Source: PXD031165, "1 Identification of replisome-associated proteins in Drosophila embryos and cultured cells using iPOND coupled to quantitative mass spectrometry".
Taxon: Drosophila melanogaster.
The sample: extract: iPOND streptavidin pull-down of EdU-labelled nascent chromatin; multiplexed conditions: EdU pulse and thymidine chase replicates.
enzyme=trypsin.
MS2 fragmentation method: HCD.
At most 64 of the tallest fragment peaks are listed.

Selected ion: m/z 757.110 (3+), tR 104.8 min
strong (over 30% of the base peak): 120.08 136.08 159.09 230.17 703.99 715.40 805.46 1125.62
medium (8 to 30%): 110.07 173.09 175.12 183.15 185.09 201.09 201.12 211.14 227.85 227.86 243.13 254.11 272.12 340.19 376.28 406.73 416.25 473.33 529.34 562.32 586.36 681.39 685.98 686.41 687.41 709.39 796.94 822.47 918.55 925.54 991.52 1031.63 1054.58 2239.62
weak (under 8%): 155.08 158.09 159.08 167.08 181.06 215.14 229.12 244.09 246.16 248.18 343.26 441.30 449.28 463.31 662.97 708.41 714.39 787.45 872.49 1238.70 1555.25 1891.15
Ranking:
* (+229.16)-WLGEPIEAIIIPSSLFVR [firm]
Modifications: a TMT 6/10/11-plex tag on the N-terminus
Calculated monoisotopic mass: 2268.3085 Da
Matched intensity: 61%
Backbone bonds with an ion: 12 of 17
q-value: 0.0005
Measured neutral mass: 2268.308 Da
Residues whose order the peaks leave open: P5-I6, S13-V17
Fragment ions:
ion	m/z
b4	715.40
y7	805.46
immonium F	120.08
immonium W	159.09
intact tag	230.17
b8	1125.62
y1	175.12
b7	1054.58
a4	687.41
y9	1031.63
internal EPI	340.19
internal PI	211.14
b6	925.54
b3	586.36
y8	918.55
internal PS	185.09
internal PI-CO	183.15
internal EA	201.09
internal IE	243.13
b2	529.34
b1	416.25
internal SL	201.12
internal PSS-H2O	254.11
internal PSS	272.12
internal EA-CO	173.09
y1-NH3	158.09
internal IE-CO	215.14
internal PS-H2O	167.08
y7-H2O	787.45
y6	708.41
b9	1238.70